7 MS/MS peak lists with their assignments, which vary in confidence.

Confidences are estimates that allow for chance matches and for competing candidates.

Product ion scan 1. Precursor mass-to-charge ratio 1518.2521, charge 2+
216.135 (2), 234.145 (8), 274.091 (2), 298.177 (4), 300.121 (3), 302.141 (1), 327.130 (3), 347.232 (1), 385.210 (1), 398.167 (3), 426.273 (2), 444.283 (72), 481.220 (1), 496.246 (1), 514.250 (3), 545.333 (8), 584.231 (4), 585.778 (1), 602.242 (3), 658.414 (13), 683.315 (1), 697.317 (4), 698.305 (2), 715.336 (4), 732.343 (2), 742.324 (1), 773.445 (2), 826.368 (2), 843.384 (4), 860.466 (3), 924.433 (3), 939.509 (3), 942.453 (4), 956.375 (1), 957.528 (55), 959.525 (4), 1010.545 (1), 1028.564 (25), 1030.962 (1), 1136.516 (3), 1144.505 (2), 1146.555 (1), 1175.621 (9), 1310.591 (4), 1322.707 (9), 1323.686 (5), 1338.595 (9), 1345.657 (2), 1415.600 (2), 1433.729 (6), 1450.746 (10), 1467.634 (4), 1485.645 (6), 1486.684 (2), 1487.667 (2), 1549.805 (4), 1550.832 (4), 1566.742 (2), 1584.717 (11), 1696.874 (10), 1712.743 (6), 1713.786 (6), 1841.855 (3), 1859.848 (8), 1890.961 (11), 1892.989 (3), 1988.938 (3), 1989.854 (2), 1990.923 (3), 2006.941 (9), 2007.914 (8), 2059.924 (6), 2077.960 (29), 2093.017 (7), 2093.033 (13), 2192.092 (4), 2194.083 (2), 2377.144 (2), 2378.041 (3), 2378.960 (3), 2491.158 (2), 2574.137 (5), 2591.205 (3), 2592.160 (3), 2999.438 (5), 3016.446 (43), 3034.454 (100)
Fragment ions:
- y2-18, 216.135
- y2, 234.145
- int. PLS, 298.177
- int. PSD, 300.121
- b3-18, 327.130
- y3, 347.232
- b4-18, 398.167
- y4-18, 426.273
- y4, 444.283
- int. PSDLT, 514.250
- y5, 545.333
- b6-18, 584.231
- b6, 602.242
- y6, 658.414
- b7-18, 697.317
- b7-17, 698.305
- b7, 715.336
- y7, 773.445
- b8-17, 826.368
- b8, 843.384
- y8, 860.466
- b9-18, 924.433
- y9-18, 939.509
- b9, 942.453
- y9, 957.528
- y10-18, 1010.545
- y10, 1028.564
- b19-17^2+, 1030.962
- b11, 1144.505
- y11, 1175.621
- a13, 1310.591
- y12, 1322.707
- b13, 1338.595
- y25^2+, 1345.657
- y13-17, 1433.729
- y13, 1450.746
- b14-18, 1467.634
- b14, 1485.645
- y14, 1549.805
- b15-18, 1566.742
- b15, 1584.717
- y15, 1696.874
- b17-18, 1841.855
- b17, 1859.848
- y17, 1890.961
- b18-18, 1988.938
- b18, 2006.941
- b19-18, 2059.924
- b19, 2077.960
- y19, 2093.033
- y20, 2192.092
- b24-17, 2574.137
- b24, 2591.205
Suggested sequence: ETNAGELQVSDGHFVQFFAPSDLTPLSK selected as M+1 (99%)
Intensity explained: 64%; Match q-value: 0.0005; Residues whose order the peaks leave open: E1-N3, A4-E6, S10-D11, G12-H13, S27-K28

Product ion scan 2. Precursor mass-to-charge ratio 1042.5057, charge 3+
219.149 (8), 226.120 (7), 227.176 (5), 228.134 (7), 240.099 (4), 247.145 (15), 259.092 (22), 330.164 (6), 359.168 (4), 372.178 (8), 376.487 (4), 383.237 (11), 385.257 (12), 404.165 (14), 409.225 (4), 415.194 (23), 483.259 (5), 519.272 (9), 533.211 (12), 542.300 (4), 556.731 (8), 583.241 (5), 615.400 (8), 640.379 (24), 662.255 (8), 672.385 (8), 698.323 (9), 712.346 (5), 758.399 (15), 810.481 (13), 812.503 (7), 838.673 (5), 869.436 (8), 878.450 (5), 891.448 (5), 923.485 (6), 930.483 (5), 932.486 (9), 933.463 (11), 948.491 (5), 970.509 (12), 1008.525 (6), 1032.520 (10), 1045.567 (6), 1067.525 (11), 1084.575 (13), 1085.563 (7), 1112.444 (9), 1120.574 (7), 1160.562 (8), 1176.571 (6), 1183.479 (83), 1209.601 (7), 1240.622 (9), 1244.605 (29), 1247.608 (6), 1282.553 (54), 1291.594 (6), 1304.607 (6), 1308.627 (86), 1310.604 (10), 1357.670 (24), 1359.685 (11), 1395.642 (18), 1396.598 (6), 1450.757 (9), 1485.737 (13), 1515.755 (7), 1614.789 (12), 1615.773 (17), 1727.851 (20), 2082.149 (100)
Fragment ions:
- y3, 383.237
- b10^2+, 556.731
- b11-18^2+, 583.241
- y6, 640.379
- b13^2+, 698.323
- y8, 810.481
- y9, 970.509
- y10-17, 1067.525
- y10, 1084.575
- b10, 1112.444
- b11, 1183.479
- y11, 1244.605
- b12, 1282.553
- y12, 1357.670
- b13, 1395.642
- y13, 1485.737
- y14, 1614.789
- y15, 1727.851
Suggested sequence: DTHNC[Carbamidomethyl]AQDGLAVLLEQLC[Carbamidomethyl]NC[Carbamidomethyl]GISGLHVK selected as M+3 (90%)
Intensity explained: 37%; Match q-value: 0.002; Residues whose order the peaks leave open: D1-L10, G21-I22, S23-L25, H26-K28

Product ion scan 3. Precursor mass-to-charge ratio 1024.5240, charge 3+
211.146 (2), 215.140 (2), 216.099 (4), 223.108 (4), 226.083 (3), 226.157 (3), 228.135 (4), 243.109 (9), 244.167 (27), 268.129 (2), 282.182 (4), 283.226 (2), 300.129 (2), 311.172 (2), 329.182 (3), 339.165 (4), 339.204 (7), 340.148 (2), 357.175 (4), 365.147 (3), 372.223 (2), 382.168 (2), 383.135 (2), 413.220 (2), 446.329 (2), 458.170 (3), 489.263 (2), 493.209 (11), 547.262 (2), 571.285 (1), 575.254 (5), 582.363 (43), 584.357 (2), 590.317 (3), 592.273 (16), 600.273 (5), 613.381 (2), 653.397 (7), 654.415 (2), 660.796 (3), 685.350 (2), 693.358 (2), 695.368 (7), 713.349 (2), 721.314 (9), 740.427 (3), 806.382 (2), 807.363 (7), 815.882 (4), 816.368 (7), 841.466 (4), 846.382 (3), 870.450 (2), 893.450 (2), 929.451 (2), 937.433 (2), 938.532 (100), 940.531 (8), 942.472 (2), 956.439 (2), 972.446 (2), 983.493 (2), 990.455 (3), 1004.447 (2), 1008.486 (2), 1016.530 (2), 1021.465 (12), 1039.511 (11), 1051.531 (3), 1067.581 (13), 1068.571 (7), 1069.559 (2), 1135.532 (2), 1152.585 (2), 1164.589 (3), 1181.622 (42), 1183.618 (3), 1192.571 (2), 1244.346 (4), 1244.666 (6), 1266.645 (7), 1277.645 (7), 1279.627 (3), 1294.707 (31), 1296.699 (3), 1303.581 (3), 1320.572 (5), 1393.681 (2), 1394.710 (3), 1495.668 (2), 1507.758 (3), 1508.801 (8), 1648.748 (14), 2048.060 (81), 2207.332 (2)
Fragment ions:
- int. PL, 211.146
- int. TL, 215.140
- a2, 223.108
- y2-18, 226.157
- int. QV, 228.135
- y2, 244.167
- int. APL, 282.182
- int. NNA, 300.129
- int. QVE-18, 339.165
- int. PLQ, 339.204
- int. QVE, 357.175
- y3, 372.223
- y5, 582.363
- y6, 653.397
- y7, 740.427
- y8, 841.466
- b8, 937.433
- y9, 938.532
- y10, 1067.581
- y11-17, 1164.589
- y11, 1181.622
- y12, 1294.707
Suggested sequence: SYKQVEDSVNNALN[Deamidated]TLLNEPTSAPLQPK (30%); else SYKQVEDSVN[Deamidated]NALNTLLNEPTSAPLQPK (25%); else SYKQVEDSVNN[Deamidated]ALNTLLNEPTSAPLQPK (25%); else SYKQVEDSVNNALNTLLNEPTSAPLQPK selected as M+1 (5%)
Deamidation and a 13C precursor both add about 1 Da.

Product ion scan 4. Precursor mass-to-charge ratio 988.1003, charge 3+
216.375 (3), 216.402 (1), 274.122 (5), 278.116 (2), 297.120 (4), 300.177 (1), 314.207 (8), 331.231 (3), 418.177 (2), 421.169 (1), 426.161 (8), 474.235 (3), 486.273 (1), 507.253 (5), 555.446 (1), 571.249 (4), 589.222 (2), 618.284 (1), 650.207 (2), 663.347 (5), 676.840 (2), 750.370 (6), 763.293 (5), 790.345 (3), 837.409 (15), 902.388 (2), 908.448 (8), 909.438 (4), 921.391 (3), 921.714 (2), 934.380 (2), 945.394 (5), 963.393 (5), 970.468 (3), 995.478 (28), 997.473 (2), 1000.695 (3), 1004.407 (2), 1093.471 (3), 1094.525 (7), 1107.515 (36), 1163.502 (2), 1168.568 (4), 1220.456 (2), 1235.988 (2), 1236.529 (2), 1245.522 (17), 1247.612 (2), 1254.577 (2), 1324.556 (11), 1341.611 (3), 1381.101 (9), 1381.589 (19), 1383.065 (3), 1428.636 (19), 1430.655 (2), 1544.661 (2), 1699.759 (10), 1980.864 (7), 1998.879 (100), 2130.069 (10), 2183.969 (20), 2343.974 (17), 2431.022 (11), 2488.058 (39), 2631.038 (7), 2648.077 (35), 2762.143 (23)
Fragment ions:
- int. LC[Carbamidomethyl], 274.122
- b3, 314.207
- int. LC[Carbamidomethyl]GS, 418.177
- b4, 474.235
- y5, 507.253
- int. PSDRN[Deamidated], 571.249
- b6, 618.284
- y7, 663.347
- y8, 750.370
- y9, 837.409
- y10, 908.448
- b17^2+, 934.380
- b9-18, 945.394
- b9, 963.393
- y11, 995.478
- y12, 1094.525
- y23-18^2+, 1163.502
- y25-17^2+, 1235.988
- y13, 1254.577
- y26^2+, 1324.556
- y14, 1341.611
- y27^2+, 1381.101
- y15, 1428.636
- y17, 1699.759
- y20-18, 1980.864
- y20, 1998.879
- y22, 2183.969
- y23, 2343.974
- y24, 2431.022
- y25, 2488.058
- y26-17, 2631.038
- y26, 2648.077
Suggested sequence: TVLC[Carbamidomethyl]GSC[Carbamidomethyl]GQPSDRN[Deamidated]SSC[Carbamidomethyl]VSASSGVSSASR selected as M+1 (90%)
Intensity explained: 68%; Residues whose order the peaks leave open: T1-V2, G8-Q9, P10-D12, R13-N14, G23-V24, S25-R29

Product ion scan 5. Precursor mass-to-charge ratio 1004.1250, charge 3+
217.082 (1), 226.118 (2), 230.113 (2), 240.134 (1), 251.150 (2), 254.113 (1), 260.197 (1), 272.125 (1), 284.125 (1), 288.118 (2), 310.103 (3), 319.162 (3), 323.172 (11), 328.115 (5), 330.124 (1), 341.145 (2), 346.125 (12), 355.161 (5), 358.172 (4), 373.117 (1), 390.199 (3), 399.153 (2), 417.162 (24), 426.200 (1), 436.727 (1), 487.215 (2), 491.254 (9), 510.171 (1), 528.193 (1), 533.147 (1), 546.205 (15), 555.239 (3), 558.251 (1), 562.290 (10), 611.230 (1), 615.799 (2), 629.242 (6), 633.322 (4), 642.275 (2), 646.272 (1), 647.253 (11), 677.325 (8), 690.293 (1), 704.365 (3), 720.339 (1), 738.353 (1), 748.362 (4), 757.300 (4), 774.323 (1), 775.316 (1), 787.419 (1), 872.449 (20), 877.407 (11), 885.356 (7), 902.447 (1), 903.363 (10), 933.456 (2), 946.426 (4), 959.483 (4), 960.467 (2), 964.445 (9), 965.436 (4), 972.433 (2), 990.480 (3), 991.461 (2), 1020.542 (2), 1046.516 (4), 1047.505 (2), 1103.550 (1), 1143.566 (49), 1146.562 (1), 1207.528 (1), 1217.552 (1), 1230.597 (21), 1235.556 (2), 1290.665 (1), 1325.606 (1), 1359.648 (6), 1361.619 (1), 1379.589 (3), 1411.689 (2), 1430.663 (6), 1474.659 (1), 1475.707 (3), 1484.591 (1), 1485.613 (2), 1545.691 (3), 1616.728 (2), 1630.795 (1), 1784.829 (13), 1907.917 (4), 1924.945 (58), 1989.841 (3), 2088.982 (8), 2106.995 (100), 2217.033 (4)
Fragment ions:
- b2, 251.150
- b8^2+, 487.215
- b11^2+, 690.293
- y7, 787.419
- y8, 902.447
- b11, 1379.589
Suggested sequence: LHHNYGNHNYEPESTAELDIDVGQQK selected as M+2 (35%); else another sequence or form (65%)

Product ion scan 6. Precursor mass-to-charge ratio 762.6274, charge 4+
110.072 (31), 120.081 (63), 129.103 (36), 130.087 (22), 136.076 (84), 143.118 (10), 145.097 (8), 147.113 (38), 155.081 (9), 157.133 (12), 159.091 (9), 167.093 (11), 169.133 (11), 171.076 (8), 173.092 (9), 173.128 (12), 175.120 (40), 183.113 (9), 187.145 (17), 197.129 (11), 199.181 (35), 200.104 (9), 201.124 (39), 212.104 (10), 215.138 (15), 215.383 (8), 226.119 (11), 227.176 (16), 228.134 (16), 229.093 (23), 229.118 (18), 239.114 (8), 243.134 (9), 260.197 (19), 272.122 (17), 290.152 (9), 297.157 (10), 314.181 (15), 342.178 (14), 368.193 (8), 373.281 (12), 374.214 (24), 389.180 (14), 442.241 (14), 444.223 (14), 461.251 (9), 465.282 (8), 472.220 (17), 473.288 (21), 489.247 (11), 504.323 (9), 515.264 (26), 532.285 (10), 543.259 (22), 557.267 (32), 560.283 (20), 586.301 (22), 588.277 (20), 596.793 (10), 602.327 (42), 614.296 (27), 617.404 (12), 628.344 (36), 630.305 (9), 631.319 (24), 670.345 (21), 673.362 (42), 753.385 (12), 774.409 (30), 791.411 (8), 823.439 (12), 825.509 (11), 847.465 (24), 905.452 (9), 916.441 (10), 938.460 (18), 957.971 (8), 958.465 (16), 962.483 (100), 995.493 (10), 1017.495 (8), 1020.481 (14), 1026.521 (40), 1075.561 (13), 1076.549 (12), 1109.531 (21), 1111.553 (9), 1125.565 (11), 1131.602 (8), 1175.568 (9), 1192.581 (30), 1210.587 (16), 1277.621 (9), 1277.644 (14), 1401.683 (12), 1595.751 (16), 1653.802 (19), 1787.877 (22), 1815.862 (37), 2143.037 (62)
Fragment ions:
- imm H, 110.072
- imm Y, 136.076
- y1, 175.120
- y3, 374.214
- b4, 442.241
- y8-18^2+, 444.223
- y4, 473.288
- b5, 557.267
- y5, 602.327
- b6, 670.345
- y6, 673.362
- b7-18, 753.385
- y7, 774.409
- y8, 905.452
- b17^2+, 957.971
- b26^3+, 958.465
- y9, 1020.481
- b13, 1401.683
- a16, 1787.877
- b16, 1815.862
- b19, 2143.037
Suggested sequence: RAVDDLTQSTNSIH[Carbamidomethyl]GYVLDMTAEVAQR (65%); else another sequence or form (35%)

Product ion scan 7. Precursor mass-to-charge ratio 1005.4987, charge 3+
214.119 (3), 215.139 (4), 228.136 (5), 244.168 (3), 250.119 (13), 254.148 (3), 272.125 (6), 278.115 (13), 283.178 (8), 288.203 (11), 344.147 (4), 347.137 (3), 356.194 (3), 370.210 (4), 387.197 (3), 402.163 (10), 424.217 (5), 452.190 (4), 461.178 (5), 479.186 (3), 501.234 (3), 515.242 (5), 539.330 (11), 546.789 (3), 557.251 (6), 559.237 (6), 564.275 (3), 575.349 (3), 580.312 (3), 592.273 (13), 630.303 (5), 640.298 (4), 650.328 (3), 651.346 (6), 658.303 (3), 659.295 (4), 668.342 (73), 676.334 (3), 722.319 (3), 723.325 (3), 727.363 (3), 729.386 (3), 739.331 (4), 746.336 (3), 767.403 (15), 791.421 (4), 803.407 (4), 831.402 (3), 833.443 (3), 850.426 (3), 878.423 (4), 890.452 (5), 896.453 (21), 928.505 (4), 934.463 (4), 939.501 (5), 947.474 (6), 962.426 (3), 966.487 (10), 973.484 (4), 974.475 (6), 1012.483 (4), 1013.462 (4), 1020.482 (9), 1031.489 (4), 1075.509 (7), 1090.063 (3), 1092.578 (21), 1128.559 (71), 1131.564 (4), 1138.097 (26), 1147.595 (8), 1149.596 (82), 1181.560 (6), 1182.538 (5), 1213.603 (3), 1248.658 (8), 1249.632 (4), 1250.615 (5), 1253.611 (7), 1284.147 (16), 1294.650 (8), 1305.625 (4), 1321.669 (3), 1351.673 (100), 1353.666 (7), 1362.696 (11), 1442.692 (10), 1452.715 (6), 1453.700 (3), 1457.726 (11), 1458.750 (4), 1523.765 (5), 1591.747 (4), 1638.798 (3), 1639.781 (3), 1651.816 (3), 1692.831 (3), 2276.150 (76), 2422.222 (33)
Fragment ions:
- a2, 250.119
- int. PSS, 272.125
- b2, 278.115
- y2, 288.203
- int. DDL, 344.147
- b3-18, 347.137
- y7^2+, 424.217
- b4-18, 461.178
- b4, 479.186
- y4-17, 501.234
- a5, 564.275
- b5, 592.273
- b6-17, 722.319
- b6-17 iso1, 723.325
- b6, 739.331
- b16-17^2+, 878.423
- y8, 934.463
- b9, 1020.482
- y9, 1031.489
- y10, 1128.559
- y21^2+, 1138.097
- y13, 1442.692
- y15, 1692.831
- y22, 2422.222
Suggested sequence: NYSNIFPPSSTLHLSNIPPSVTEDDLR selected as M+1 (85%); else another sequence or form (15%)
Intensity explained: 26%; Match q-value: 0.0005; Residues whose order the peaks leave open: N1-Y2, S3-N4, P7-S9, S10-L12, H13-L14, S15-I17, V21-D25, L26-R27

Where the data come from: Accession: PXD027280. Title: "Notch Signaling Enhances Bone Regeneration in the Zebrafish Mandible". Sample source (organism): Danio rerio. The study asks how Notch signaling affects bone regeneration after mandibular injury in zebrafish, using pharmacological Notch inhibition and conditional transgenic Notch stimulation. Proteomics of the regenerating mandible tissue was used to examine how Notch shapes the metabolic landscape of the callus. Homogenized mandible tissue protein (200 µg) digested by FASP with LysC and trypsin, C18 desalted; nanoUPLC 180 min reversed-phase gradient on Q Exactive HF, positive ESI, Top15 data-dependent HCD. Proteolysis was carried out with trypsin. Data acquired on Q Exactive HF. Processing: isotope clusters collapsed and converted to charge 1; other peaks left as measured.